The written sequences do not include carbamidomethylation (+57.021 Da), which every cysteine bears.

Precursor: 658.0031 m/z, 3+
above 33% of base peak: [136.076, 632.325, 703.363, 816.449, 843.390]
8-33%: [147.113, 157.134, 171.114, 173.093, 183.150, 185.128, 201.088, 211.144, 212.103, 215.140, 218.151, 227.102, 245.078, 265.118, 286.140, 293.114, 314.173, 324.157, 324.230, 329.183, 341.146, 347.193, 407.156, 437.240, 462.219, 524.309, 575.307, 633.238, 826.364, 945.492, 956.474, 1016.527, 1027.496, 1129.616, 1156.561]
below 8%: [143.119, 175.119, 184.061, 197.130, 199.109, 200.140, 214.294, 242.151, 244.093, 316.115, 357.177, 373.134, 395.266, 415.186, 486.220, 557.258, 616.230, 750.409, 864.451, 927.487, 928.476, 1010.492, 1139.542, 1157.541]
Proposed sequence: YENPEPLLAEIAGLDEAK
Estimated confidence: 0.99
Mods: none | Calculated mass: 1970.9837 Da | Bonds covered: 13 of 17 | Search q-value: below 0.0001 | Precursor neutral mass: 1970.987 Da | Order not fixed by the main ion series: Y1-E2, P4-L7
Peak labels: [(147.11, "y(1) +K"), (218.15, "y(2) +A"), (347.19, "y(3) +E"), (462.22, "y(4) +D"), (575.31, "y(5) +L"), (632.33, "y(6) +G"), (703.36, "y(7) +A"), (816.45, "y(8) +I"), (945.49, "y(9) +E"), (1016.53, "y(10) +A"), (1129.62, "y(11) +L"), (293.11, "b(2) +YE"), (407.16, "b(3) +N"), (843.39, "b(7)"), (956.47, "b(8) +L"), (1156.56, "b(10) +AE"), (200.14, "y(2)-H2O"), (329.18, "y(3)-H2O"), (927.49, "y(9)-H2O"), (616.23, "b(5)-NH3"), (826.36, "b(7)-NH3"), (1010.49, "b(9)-NH3"), (265.12, "a(2)"), (928.48, "a(8)"), (143.12, "int GL-CO"), (157.13, "int LA-CO"), (171.11, "int GL"), (173.09, "int AE-CO"), (183.15, "int PL-CO"), (185.13, "int LA"), (199.11, "int PE-CO"), (201.09, "int AE"), (211.14, "int PL"), (212.10, "int NP"), (227.10, "int PE"), (242.15, "int IAG"), (244.09, "int EN"), (245.08, "int DE"), (286.14, "int GLD"), (314.17, "int LAE"), (316.12, "int DEA"), (324.16, "int PEP"), (324.23, "int PLL"), (341.15, "int ENP"), (357.18, "int AGLD"), (395.27, "int PLLA"), (415.19, "int GLDE"), (437.24, "int PEPL"), (524.31, "int PLLAE"), (136.08, "imm. Y")]

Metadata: This sample is of Microbacterium sp. origin. Recorded for this sample: strain: HG3. enzyme=trypsin. The mass spectrometer was Q Exactive HF.